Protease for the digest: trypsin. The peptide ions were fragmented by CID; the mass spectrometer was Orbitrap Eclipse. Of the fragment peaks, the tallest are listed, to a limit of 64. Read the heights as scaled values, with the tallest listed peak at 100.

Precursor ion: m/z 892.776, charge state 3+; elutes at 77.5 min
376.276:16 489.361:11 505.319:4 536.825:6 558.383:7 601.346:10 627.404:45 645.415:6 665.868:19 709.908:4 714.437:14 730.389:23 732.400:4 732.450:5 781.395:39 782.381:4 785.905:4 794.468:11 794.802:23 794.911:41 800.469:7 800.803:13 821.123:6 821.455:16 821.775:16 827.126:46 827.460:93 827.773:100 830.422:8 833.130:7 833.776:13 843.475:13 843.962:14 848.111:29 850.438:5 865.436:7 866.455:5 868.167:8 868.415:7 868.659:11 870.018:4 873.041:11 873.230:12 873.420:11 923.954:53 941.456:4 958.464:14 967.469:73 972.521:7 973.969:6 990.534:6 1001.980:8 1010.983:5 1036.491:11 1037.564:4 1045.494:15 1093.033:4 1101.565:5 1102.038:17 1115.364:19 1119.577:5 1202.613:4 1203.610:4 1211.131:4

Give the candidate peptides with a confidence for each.
1. (tmt)-K(tmt)INEEEEEEEESSS(ph)LK(tmt) | 0.90
2. (tmt)-K(tmt)INEEEEEEEESS(ph)SLK(tmt) | 0.05

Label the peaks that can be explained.
ion	m/z
b12++	967.469
b11++	923.954
b9++	794.911
b8++	730.389
b7++	665.868
b15-H3PO4++	1102.038
y1	376.276
b14-H3PO4++	1045.494
b12-H2O++	958.464
y2	489.361
b6++	601.346
b13-H2O++	1001.980
y5	830.422
y3-H3PO4	558.383
b5++	536.825
y4-H3PO4	645.415
y7-H3PO4	990.534
b13++	1010.983
y8-H3PO4	1119.577
y5-H3PO4	732.450
b9-H2O++	785.905
y6-H2O	941.456

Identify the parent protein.
Transcription factor 25, putative (PF3D7_0506800, Q8I434), residues 20 to 35.

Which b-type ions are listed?
b5, b6, b7, b8, b9, b11, b12 and b13.

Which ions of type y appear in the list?
y1, y2 and y5.

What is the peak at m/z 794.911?
The ion at m/z 794.911 is b9++, corresponding to the first 9 residues (KINEEEEEE), charge 2+.